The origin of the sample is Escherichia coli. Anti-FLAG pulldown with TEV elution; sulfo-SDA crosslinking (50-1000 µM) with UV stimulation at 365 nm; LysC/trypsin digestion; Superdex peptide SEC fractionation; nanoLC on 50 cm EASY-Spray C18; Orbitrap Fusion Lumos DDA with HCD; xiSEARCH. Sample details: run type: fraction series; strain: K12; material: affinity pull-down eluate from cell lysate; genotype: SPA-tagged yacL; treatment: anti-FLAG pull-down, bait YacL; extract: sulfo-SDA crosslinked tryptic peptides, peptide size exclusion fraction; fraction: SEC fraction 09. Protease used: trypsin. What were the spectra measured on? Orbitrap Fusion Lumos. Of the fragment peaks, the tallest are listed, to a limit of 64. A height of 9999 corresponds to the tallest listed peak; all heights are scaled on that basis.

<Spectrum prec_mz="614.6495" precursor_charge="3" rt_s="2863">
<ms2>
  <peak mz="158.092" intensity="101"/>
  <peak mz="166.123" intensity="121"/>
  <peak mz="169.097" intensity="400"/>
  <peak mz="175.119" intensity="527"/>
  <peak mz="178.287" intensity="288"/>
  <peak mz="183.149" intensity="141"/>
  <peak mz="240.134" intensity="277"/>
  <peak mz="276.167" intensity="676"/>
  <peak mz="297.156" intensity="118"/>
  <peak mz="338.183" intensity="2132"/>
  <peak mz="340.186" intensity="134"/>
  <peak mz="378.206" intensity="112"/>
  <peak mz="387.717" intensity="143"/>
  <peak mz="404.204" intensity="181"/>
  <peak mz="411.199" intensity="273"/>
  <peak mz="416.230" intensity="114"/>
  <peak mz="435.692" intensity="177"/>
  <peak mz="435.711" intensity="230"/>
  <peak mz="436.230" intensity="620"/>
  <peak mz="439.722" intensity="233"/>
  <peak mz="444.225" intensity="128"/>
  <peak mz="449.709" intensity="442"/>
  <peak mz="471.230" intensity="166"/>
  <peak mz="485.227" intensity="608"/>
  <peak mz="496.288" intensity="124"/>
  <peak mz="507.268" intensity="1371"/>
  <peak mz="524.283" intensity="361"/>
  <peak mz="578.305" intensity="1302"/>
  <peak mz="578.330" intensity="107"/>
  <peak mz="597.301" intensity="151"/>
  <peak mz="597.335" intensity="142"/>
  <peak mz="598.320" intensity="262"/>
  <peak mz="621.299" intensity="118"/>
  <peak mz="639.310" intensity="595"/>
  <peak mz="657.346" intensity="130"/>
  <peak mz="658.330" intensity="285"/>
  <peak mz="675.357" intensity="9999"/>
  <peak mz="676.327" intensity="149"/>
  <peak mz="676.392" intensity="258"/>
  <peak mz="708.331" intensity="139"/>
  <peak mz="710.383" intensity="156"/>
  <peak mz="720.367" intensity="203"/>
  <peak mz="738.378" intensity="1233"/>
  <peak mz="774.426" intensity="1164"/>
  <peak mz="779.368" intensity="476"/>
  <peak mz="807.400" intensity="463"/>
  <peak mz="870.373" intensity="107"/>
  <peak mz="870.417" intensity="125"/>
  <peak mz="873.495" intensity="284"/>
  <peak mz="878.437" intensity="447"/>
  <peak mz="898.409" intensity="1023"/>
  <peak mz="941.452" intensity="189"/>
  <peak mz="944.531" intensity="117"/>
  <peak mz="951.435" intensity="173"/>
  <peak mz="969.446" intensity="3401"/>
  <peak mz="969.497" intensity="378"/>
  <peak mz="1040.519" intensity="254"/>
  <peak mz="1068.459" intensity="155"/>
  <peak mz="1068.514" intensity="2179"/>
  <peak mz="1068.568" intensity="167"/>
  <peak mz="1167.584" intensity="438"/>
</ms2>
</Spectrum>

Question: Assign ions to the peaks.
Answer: y1 +R 175.12; y4 +GFG 436.23; y5 +A 507.27; y6 +A 578.31; y7 +P 675.36; y7++ 338.18; y8 +V 774.43; y8++ 387.72; y9 +V 873.50; y10 +A 944.53; b4 411.20; b5 +L 524.28; b6 +D 639.31; b7 +V 738.38; b8 +C(cam) 898.41; b8++ 449.71; b9 +A 969.45; b9++ 485.23; b10 +V 1068.51; b11 +V 1167.58; y1-NH3 158.09; y7-NH3 658.33; b6-H2O 621.30; b7-H2O 720.37; b9-H2O 951.44; a5 496.29; a7 710.38; a8 870.42; a9 941.45; a10 1040.52; int. PA 169.10; int. PAA 240.13; int. PAAG 297.16; int. PAAGF 444.23

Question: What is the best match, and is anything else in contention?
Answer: ATTHLDVC(cam)AVVPAAGFGR
Est. probability: 0.99

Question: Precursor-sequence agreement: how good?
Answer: Calculation gives m/z 614.6491, hence an error of +0.7 ppm.

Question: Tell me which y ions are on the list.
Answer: y1, y4, y5, y6, y7, y8, y9 and y10.

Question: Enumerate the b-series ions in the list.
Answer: b4, b5, b6, b7, b8, b9, b10 and b11.

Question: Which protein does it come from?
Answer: 2-C-methyl-D-erythritol 4-phosphate cytidylyltransferase (ispD, Q8X7Y4), residues 2 to 19.